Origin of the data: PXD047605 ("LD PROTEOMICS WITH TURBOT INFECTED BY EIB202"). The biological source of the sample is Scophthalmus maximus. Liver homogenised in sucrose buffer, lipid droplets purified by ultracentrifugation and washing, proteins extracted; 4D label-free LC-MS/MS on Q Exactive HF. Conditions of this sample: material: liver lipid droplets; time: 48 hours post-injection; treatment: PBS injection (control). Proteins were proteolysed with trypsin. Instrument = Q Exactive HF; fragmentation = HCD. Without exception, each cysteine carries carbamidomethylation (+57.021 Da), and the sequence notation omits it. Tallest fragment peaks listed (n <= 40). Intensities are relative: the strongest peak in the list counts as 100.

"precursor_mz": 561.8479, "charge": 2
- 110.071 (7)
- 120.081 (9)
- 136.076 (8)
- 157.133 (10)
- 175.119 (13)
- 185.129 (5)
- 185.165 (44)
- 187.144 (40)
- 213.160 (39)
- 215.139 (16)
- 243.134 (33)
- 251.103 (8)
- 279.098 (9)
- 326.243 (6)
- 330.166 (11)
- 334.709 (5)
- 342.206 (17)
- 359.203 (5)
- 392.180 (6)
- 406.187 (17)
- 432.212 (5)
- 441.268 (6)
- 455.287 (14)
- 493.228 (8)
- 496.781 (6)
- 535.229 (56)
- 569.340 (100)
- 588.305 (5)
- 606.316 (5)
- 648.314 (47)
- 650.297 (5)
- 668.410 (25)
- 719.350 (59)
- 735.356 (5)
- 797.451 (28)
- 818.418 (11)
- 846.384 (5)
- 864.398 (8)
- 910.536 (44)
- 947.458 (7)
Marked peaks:
175.119,y1
359.203,y3
569.340,y5
668.410,y6
334.709,y6++
797.451,y7
910.536,y8
213.160,b2
326.243,b3
455.287,b4
185.165,a2
243.134,int. LE
441.268,int. VLEV
Peptide candidates:
- LVLEVPLPSR - 99%
Bond coverage: 6 of 9
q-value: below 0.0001
Likely interfering peptide: TIDYLEEVAIECAR (3+, m/z 561.27): b2 215.139, b3 330.166, y3 406.187, b4 493.228, y4 535.229, b5 606.316, y5 648.314, y6 719.350, b6 735.356, y7 818.418, b7 864.398, y8 947.458